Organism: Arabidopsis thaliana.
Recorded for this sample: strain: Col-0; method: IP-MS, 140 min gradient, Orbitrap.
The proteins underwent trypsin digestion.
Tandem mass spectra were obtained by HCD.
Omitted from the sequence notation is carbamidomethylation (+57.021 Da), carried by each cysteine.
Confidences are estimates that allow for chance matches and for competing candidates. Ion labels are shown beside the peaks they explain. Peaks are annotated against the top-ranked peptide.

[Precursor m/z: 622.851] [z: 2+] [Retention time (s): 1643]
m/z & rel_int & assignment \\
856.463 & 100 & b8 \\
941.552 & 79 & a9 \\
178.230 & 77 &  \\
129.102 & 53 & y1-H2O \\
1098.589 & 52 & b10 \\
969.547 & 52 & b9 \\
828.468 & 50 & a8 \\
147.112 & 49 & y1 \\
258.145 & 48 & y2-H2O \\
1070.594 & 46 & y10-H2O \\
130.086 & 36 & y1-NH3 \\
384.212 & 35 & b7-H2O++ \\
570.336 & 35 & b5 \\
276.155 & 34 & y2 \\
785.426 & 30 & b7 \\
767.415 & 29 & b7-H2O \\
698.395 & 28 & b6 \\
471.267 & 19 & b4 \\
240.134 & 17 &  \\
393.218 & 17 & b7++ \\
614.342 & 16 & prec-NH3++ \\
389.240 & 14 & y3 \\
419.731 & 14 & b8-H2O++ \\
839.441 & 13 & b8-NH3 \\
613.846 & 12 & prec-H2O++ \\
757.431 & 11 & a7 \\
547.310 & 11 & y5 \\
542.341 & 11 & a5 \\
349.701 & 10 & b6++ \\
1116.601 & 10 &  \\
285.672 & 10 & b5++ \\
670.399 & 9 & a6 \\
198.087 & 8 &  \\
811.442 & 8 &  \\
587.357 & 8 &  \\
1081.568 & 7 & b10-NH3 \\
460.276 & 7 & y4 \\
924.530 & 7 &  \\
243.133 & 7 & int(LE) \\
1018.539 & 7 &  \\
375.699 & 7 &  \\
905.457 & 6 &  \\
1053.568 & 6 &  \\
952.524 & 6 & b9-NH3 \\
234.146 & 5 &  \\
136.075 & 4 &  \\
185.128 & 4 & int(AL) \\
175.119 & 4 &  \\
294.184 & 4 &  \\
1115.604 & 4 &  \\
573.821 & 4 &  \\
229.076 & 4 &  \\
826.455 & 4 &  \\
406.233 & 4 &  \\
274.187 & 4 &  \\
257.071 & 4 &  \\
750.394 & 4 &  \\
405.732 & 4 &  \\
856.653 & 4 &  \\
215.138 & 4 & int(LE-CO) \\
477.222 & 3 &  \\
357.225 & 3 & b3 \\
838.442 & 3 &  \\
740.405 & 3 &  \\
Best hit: RLSNVQSALEK
Confidence: 99%
Modifications: none; Calculated monoisotopic mass: 1243.6884 Da; Observed mass: 1243.687 Da; Stretches of unproven order: R1-S3